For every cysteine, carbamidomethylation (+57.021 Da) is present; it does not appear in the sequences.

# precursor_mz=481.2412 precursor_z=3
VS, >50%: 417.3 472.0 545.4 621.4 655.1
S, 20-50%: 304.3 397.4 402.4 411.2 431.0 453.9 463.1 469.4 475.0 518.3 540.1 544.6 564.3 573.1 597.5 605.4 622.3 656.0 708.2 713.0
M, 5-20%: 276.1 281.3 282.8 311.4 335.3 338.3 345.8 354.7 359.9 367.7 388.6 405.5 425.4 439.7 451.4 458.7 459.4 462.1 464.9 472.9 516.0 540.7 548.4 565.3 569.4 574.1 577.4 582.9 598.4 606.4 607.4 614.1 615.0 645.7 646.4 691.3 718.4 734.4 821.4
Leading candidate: QSHPEEIGFLER [0.99]
Modified residues: none | Calculated mass: 1440.6997 Da | Precursor error: +1.4 ppm | Share of listed intensity explained: 28% | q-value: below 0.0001 | Stretches of unproven order: Q1-H3, P4-E6, E11-R12
Assignments: y5 = 621.4, y9²⁺ = 545.4, y3 = 417.3, y4 = 564.3, y2 = 304.3, b7²⁺ = 411.2, b6 = 708.2, y5 iso1 = 622.3, b8²⁺ = 439.7, y4 iso1 = 565.3, b7 = 821.4, y6 = 734.4, y6²⁺ = 367.7, b6²⁺ = 354.7

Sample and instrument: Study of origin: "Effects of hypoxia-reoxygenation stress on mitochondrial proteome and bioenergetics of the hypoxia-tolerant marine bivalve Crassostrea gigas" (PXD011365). Biological source: Magallana gigas. Sample details: material: gill mitochondria; extract: phosphoprotein-enriched mitochondrial proteins. Digestion was done with trypsin. MS2 resolution: low (0.5 m/z tolerance).